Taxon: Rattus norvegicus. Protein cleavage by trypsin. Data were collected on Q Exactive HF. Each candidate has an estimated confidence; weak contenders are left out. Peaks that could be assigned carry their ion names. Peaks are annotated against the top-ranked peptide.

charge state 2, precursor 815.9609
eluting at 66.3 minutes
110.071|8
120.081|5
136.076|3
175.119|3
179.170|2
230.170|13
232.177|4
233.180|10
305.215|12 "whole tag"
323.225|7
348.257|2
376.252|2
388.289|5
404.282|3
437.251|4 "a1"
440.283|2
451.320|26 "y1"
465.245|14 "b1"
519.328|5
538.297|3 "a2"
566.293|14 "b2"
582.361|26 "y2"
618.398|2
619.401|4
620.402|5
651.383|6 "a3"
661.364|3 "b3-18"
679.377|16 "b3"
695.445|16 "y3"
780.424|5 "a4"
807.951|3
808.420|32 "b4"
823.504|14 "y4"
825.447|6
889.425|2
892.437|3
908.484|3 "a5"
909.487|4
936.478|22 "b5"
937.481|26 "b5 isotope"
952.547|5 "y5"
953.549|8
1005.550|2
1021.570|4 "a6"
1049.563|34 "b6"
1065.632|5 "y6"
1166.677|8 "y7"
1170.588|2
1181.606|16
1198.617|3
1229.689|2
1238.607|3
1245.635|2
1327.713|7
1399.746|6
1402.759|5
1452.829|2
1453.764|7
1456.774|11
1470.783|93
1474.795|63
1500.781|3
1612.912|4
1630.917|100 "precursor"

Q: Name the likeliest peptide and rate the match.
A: (+304.21)-C(+57.02)TLEQIMK(+304.21) [99%]